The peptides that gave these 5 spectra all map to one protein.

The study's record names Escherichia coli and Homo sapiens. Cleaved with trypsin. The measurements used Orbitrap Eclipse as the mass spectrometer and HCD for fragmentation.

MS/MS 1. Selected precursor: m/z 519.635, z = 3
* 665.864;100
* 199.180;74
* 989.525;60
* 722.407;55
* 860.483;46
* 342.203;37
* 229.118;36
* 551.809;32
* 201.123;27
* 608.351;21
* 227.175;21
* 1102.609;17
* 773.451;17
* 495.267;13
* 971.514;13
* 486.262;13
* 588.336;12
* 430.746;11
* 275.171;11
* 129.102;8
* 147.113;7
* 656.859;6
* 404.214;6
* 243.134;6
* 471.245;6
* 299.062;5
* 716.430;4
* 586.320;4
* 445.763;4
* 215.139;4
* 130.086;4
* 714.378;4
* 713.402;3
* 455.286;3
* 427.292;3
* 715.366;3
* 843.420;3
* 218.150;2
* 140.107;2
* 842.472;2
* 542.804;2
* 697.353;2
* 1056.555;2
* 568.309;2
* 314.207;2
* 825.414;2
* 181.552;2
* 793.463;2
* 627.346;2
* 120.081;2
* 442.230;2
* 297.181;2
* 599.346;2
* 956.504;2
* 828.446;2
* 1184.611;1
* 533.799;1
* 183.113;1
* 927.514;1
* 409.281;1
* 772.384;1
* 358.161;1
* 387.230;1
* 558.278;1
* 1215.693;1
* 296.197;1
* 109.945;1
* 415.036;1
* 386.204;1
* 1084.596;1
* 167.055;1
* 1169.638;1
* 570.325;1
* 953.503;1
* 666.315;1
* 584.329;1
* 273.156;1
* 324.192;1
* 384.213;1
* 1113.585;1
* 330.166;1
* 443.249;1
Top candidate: ILDLIESGKK[+56.0262]EGAK
Posterior probability: 90%
Interpreted peaks: {"y1": 147.113, "y2": 218.150, "y3": 275.171, "y4": 404.214, "y5": 588.336, "y6": 716.430, "y7": 773.451, "y7^2+": 387.230, "y8": 860.483, "y8^2+": 430.746, "y9": 989.525, "y9^2+": 495.267, "y10": 1102.609, "y10^2+": 551.809, "y11": 1215.693, "y11^2+": 608.351, "y12^2+": 665.864, "y13^2+": 722.407, "b2": 227.175, "b3": 342.203, "b4": 455.286, "y1-H2O": 129.102, "y1-NH3": 130.086, "y2-NH3": 201.123, "y4-H2O": 386.204, "y5-H2O": 570.325, "y8-H2O": 842.472, "y9-H2O": 971.514, "y9-H2O^2+": 486.262, "y10-H2O": 1084.596, "y10-H2O^2+": 542.804, "y11-H2O^2+": 599.346, "y12-H2O^2+": 656.859, "y13-H2O^2+": 713.402, "b3-H2O": 324.192, "a2": 199.180, "a3": 314.207, "a4": 427.292, "internal IE-CO": 215.139, "internal LD": 229.118, "internal IE": 243.134, "internal SGK": 273.156, "internal IES": 330.166, "internal K[+56.0262]EGA": 442.230, "internal LIES": 443.249, "internal DLIE": 471.245}

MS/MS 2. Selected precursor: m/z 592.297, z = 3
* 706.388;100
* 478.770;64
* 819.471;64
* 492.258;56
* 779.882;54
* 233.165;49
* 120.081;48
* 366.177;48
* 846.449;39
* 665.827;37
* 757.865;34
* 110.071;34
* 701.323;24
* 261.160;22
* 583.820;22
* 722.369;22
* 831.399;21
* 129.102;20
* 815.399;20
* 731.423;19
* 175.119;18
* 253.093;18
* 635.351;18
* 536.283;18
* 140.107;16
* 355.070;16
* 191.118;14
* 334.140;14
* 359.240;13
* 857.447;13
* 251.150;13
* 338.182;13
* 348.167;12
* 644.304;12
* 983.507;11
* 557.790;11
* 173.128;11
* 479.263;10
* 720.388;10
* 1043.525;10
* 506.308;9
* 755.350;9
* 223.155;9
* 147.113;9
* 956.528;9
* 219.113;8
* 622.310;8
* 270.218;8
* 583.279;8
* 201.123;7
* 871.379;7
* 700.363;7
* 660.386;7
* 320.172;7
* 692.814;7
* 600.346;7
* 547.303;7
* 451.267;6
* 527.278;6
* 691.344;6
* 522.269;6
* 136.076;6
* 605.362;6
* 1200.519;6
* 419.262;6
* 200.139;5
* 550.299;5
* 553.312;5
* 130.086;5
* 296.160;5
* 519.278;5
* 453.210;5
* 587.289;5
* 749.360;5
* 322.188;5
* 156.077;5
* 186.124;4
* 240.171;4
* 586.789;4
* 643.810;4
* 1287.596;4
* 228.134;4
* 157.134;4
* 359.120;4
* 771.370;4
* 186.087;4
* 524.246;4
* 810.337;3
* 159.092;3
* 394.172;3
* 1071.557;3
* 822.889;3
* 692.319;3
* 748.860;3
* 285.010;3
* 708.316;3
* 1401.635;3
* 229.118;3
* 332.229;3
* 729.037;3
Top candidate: IFINN[+0.9840]EWHDSVSGKK
Posterior probability: 85%
Alternative assignments: IFIN[+0.9840]NEWHDSVSGKK [15%]
The peaks do not settle the modification site.
Interpreted peaks (first sequence): {"y1": 147.113, "y3": 332.229, "y4": 419.262, "y6": 605.362, "y7": 720.388, "y8": 857.447, "y9": 1043.525, "y9^2+": 522.269, "y10^2+": 586.789, "y11": 1287.596, "y11^2+": 644.304, "y12": 1401.635, "y12^2+": 701.323, "y13^2+": 757.865, "y14^2+": 831.399, "b2": 261.160, "y1-H2O": 129.102, "y1-NH3": 130.086, "y12-H2O^2+": 692.319, "y12-NH3^2+": 692.814, "y13-H2O^2+": 748.860, "y14-NH3^2+": 822.889, "a2": 233.165, "internal NN[+0.9840]E": 359.120, "Imm-H": 110.071, "Imm-F": 120.081, "Imm-W": 159.092, "y10^2+ 13C": 587.289, "y13-H2O^2+ 13C": 749.360}

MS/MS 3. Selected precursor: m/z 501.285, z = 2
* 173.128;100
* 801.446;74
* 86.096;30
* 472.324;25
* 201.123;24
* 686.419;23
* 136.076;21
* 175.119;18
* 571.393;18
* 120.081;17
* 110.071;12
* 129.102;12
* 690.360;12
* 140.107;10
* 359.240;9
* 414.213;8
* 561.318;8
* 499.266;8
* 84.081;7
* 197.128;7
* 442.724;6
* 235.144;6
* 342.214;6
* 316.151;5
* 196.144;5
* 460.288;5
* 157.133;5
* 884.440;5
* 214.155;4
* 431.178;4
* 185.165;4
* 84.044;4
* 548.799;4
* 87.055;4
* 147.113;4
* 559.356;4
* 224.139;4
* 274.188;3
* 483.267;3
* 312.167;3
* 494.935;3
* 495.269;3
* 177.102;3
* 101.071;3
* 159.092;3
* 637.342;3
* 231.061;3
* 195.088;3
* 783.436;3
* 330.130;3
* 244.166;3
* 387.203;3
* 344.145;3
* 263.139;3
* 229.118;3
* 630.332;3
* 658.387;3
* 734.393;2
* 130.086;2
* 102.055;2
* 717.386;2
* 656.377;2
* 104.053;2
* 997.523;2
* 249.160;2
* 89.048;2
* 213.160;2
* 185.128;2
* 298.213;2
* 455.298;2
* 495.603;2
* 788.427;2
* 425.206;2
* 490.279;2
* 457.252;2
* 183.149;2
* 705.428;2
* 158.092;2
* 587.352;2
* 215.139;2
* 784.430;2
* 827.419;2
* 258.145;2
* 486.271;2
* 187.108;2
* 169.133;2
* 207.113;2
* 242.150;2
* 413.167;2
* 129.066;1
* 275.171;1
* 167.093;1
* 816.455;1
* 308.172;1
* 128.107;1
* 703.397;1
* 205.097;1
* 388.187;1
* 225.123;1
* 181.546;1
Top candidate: SLDDVIK[+56.0262]R
Posterior probability: 90%
Interpreted peaks: {"y1": 175.119, "y2": 359.240, "y3": 472.324, "y4": 571.393, "y5": 686.419, "y6": 801.446, "b2": 201.123, "b3": 316.151, "b4": 431.178, "y1-NH3": 158.092, "y2-NH3": 342.214, "y3-NH3": 455.298, "y6-H2O": 783.436, "b4-H2O": 413.167, "a2": 173.128, "internal VI-CO": 185.165, "internal VI": 213.160, "internal LD": 229.118, "internal DD": 231.061, "internal IK[+56.0262]": 298.213, "internal DDV": 330.130, "internal LDD": 344.145, "Imm-L/I": 86.096}

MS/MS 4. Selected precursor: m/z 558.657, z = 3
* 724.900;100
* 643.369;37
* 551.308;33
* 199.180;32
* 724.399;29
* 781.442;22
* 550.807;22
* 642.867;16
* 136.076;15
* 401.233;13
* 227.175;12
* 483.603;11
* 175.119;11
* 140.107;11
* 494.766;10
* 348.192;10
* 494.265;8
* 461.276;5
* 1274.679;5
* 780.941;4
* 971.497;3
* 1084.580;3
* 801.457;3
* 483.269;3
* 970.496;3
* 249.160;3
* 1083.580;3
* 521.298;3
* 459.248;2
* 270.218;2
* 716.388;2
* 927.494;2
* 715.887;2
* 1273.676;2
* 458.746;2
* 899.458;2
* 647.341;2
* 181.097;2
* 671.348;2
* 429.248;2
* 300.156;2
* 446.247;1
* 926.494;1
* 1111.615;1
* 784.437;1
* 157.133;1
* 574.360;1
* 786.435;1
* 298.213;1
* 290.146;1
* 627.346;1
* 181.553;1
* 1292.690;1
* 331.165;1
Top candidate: LLYK[+56.0262]LADLIERDR
Posterior probability: 90%
Interpreted peaks: {"y1": 175.119, "y2": 290.146, "y3": 446.247, "y6": 801.457, "y6^2+": 401.233, "y7^2+": 458.746, "y8^2+": 494.265, "y9^2+": 550.807, "y10^2+": 642.867, "y11^2+": 724.399, "y11^3+": 483.269, "y12^2+": 780.941, "b2": 227.175, "b4": 574.360, "y5-NH3": 671.348, "y6-NH3": 784.437, "y7-NH3": 899.458, "y8-NH3": 970.496, "y9-NH3": 1083.580, "y11-NH3^2+": 715.887, "a2": 199.180, "internal LAD": 300.156, "internal LYK[+56.0262]": 461.276, "Imm-Y": 136.076, "y11-NH3^2+ 13C": 716.388, "y8-NH3 13C": 971.497, "y9-NH3 13C": 1084.580}

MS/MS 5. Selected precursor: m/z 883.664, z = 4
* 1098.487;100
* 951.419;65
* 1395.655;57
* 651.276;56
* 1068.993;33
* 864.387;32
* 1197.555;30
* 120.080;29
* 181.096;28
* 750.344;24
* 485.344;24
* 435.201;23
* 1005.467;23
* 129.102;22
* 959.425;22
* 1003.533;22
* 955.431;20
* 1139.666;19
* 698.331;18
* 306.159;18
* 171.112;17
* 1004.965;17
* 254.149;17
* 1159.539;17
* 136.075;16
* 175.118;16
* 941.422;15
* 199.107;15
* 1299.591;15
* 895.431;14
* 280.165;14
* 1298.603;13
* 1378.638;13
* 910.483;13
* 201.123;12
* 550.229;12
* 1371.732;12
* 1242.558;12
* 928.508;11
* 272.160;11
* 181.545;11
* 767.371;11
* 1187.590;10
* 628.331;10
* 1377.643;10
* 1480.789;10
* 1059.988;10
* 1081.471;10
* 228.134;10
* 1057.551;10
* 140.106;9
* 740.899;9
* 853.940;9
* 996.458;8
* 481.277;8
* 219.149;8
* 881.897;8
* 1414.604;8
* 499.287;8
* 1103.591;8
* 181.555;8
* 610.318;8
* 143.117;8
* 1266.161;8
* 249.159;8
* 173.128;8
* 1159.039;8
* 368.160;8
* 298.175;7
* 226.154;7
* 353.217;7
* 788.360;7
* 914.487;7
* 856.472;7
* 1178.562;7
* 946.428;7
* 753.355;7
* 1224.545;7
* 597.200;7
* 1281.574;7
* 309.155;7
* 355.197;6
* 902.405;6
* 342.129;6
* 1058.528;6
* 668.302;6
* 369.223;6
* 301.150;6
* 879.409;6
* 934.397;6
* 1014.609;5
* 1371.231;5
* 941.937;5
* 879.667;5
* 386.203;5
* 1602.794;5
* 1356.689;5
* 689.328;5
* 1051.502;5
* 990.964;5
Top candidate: EGAKLEC[+57.0215]GGGPWGN[+0.9840]KGYFVQPTVFSNVTDEMR
Posterior probability: 95%
Interpreted peaks: {"y1": 175.118, "y2": 306.159, "y3": 435.201, "y4": 550.229, "y5": 651.276, "y6": 750.344, "y7": 864.387, "y8": 951.419, "y9": 1098.487, "y10": 1197.555, "y11": 1298.603, "y12": 1395.655, "y12^2+": 698.331, "b4": 386.203, "b5": 499.287, "b6": 628.331, "b7": 788.360, "b9": 902.405, "b10": 959.425, "b12": 1242.558, "b14": 1414.604, "b17^2+": 881.897, "b18^2+": 955.431, "b19^2+": 1004.965, "b20^2+": 1068.993, "y8-NH3": 934.397, "y12-H2O": 1377.643, "y12-NH3": 1378.638, "y12-H2O^2+": 689.328, "y13-H2O^2+": 753.355, "b5-H2O": 481.277, "b6-H2O": 610.318, "b10-H2O": 941.422, "b12-H2O": 1224.545, "b13-H2O": 1281.574, "b18-H2O^2+": 946.428, "b19-NH3^2+": 996.458, "b20-H2O^2+": 1059.988, "b22-H2O^2+": 1159.039, "b22-NH3^2+": 1159.539, "precursor-NH3^4+": 879.409, "internal PT-CO": 171.112, "internal TV-CO": 173.128, "internal PT-H2O": 181.096, "internal PT": 199.107, "internal TV": 201.123, "internal VQ": 228.134, "internal PTV-H2O": 280.165, "internal PTV": 298.175, "internal GN[+0.9840]K": 301.150, "internal GYF": 368.160, "Imm-F": 120.080, "Imm-Y": 136.075, "precursor-NH3^4+ 13C": 879.667, "b19^2+ 13C": 1005.467}

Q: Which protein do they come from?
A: Aldehyde dehydrogenase 1A1 (ALDH1A1, P00352, Homo sapiens).

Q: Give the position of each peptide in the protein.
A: IFINNEWHDSVSGKK (23-37), LLYKLADLIERDR (88-100), ILDLIESGKKEGAK (354-367), EGAKLECGGGPWGNKGYFVQPTVFSNVTDEMR (364-395), SLDDVIKR (413-420).

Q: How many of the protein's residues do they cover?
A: Covered: 78 of 501 residues = 16%.